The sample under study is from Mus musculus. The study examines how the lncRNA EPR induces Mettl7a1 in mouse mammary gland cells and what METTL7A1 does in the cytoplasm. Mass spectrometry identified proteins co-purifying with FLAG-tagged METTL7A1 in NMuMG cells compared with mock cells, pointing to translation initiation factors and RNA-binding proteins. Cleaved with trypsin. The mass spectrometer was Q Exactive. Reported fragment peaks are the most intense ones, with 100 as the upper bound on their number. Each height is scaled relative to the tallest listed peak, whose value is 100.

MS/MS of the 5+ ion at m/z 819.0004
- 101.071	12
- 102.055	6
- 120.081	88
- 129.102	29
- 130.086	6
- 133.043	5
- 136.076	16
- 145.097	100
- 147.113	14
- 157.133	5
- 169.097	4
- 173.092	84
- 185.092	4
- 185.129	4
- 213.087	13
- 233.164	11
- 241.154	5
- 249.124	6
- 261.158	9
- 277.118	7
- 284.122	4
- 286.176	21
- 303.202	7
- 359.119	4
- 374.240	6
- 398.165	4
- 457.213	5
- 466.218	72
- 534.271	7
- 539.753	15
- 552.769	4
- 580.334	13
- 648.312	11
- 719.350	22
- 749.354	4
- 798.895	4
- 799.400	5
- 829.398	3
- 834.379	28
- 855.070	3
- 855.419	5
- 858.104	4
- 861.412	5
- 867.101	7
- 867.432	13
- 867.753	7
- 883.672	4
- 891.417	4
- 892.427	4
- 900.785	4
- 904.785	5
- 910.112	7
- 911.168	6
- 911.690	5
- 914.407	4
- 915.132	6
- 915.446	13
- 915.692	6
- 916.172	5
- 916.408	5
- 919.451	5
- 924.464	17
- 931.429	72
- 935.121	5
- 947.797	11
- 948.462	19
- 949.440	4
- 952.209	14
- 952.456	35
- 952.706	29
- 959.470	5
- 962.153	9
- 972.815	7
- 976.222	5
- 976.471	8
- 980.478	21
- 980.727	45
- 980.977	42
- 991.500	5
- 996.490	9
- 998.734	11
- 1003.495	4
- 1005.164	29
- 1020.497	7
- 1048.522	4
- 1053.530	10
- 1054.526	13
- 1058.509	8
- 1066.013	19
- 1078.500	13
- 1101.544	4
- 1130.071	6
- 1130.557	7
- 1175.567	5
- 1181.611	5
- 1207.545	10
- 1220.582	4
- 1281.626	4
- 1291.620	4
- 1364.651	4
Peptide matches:
1. TALFENDKNAAIENDSVKPTRPSSNAIEFPDANC[Carbamidomethyl]AGVK (0.99)
Modified residues: carbamidomethylation on C34
Error: -1.1 ppm
Share of listed intensity explained: 65%
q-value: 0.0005
Precursor neutral mass: 4089.966 Da
Residues the ladder does not order: T1-A2, F4-K8, N9-A10, E13-V17, P19-N25, G36-V37
Labelled peaks:
102.055  imm(E)
120.081  imm(F)
129.102  y1-H2O
130.086  y1-NH3
133.043  imm(C(cam))
145.097  a2
147.113  y1
157.133  int. AL-CO
173.092  b2
185.092  int. PS
185.129  int. AL
213.087  int. PD
233.164  int. LF-CO
249.124  int. FE-CO
261.158  int. LF
277.118  int. FE
284.122  int. PDA
286.176  b3
303.202  y3
359.119  int. END
374.240  y4
398.165  int. PDAN
457.213  y9-H2O++
466.218  y9++
534.271  y5
539.753  y10++
552.769  b10++
648.312  y6
719.350  y7
834.379  y8
900.785  b25+++
914.407  y9-NH3
919.451  b8
924.464  b26+++
931.429  y9
935.121  y26+++
962.153  b27+++
972.815  y27+++
980.977  b18++
996.490  y28+++
1005.164  b28+++
1020.497  b19-H2O++
1066.013  y20++
1078.500  y10
1130.071  y21++
1175.567  b11
1207.545  y11